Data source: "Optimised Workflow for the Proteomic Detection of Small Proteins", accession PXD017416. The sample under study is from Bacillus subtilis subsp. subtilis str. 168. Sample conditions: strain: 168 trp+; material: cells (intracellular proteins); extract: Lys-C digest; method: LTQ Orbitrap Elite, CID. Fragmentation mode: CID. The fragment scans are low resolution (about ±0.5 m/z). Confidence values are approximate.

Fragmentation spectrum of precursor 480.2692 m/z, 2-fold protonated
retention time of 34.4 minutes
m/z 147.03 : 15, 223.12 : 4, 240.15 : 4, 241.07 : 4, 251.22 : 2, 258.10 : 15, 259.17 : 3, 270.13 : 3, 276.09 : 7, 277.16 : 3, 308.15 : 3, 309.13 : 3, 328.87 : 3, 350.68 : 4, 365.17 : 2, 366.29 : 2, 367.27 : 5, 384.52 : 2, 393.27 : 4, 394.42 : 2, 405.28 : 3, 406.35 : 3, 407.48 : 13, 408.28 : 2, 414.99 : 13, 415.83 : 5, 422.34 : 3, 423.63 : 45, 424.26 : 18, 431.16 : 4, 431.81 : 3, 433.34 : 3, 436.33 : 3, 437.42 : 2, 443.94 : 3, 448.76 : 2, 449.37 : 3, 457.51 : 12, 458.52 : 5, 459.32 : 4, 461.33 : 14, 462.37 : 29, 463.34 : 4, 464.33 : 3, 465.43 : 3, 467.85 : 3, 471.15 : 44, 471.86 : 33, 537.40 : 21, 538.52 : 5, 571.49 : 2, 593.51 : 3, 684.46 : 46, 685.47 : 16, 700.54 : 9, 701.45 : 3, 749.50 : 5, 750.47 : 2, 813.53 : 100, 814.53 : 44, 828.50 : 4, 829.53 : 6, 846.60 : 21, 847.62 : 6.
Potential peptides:
1) IPRGLFEQ (secure, 99%)
Theoretical neutral mass: 958.5236 Da; Mass error: +0.2 ppm; Share of listed intensity explained: 62%; Backbone bonds with an ion: 7 of 7; From protein: Trigger factor (tig, P80698); Position in protein: 49-56; Measured neutral mass: 958.524 Da
Fragment ions: 147.03: y1, 276.09: y2, 749.50: y6, 846.60: y7, 367.27: b3, 424.26: b4, 537.40: b5, 684.46: b6, 813.53: b7, 258.10: y2-H2O, 405.28: y3-H2O, 828.50: y7-H2O, 829.53: y7-NH3, 414.99: y7-H2O(2+), 407.48: b7(2+) or b4-NH3, 471.15: prec-H2O(2+), 538.52: b5 M+1, 685.47: b6 M+1, 750.47: y6 M+1, 814.53: b7 M+1, 847.62: y7 M+1